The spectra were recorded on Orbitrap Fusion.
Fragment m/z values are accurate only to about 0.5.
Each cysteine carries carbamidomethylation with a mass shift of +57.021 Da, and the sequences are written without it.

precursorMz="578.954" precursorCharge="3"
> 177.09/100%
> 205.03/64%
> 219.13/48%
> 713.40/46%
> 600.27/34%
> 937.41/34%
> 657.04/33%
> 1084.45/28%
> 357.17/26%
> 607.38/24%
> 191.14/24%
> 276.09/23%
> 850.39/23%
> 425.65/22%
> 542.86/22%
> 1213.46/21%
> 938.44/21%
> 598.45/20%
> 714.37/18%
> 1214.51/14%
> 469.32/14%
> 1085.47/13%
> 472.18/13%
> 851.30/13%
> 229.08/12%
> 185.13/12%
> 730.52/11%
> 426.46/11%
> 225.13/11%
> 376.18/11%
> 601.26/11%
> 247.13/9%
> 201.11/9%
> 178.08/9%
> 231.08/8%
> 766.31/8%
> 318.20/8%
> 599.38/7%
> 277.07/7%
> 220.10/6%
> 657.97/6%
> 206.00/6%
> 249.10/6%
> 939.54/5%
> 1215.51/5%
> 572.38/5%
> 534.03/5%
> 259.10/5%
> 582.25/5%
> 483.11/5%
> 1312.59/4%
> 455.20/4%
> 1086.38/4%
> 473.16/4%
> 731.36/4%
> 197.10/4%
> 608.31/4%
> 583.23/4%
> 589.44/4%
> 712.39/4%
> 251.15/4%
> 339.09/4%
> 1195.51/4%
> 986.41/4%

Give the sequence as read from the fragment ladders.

For the precursor at m/z 578.954 in charge state 3+, the neutral mass is 1733.840 Da.

y series (read from the C-terminus; start 19.018, water plus a proton):
y(n) 185.13: +166.11 = a stretch that the mass alone does not identify
y(n) 357.17: +172.04 = perhaps A + T, or D + G (order unknown)
y(n) 472.18: +115.01 = D
y(n) 600.27: +128.09 = K/Q
y(n) 713.40: +113.13 = L/I
y(n) 850.39: +136.99 = H
y(n) 937.41: +87.02 = S
y(n) 1084.45: +147.04 = F
y(n) 1213.46: +129.01 = E
y(n) 1312.59: +99.13 = V
Spacing between the final y ion and MH+: 422.26 = a stretch that the mass alone does not identify

Take a proton (1.007) as the start and read the b series from the N-terminus:
b2 205.03: +204.02 = perhaps F + G, or G + M(+15.99) (order unknown)
b3 276.09: +71.06 = A

Given the precursor mass, the b ion at 276.09 and the y ion at 1312.59 break bonds that are 147.17 apart: F

From these steps alone: [gap 204.02]AFVEFSHL(K/Q)D[gap 172.04][gap 166.11]. L stands for leucine or isoleucine, which have the same mass.

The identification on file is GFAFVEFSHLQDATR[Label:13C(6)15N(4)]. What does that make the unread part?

204.02 = GF (calculated 204.090)
172.04 = AT (calculated 172.085)
166.11 = R[Label:13C(6)15N(4)] (calculated 166.109)
Calculated mass 1733.840 Da; observed 1733.840 Da.

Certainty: 99%
Interpreted peaks: 177.09 [a2] | 185.13 [y1] | 205.03 [b2] | 276.09 [b3] | 339.09 [y3-H2O] | 357.17 [y3] | 425.65 [y7++] | 455.20 [y4-NH3] | 469.32 [y8++] | 472.18 [y4] | 473.16 [y4 13C] | 542.86 [y9++] | 582.25 [y5-H2O] | 598.45 [y10-H2O++] | 600.27 [y5] | 601.26 [y5 13C] | 607.38 [y10++] | 657.04 [y11++] | 713.40 [y6] | 714.37 [y6 13C] | 730.52 [y12++] | 850.39 [y7] | 851.30 [y7 13C] | 937.41 [y8] | 938.44 [y8 13C] | 1084.45 [y9] | 1085.47 [y9 13C] | 1195.51 [y10-H2O] | 1213.46 [y10] | 1214.51 [y10 13C] | 1312.59 [y11]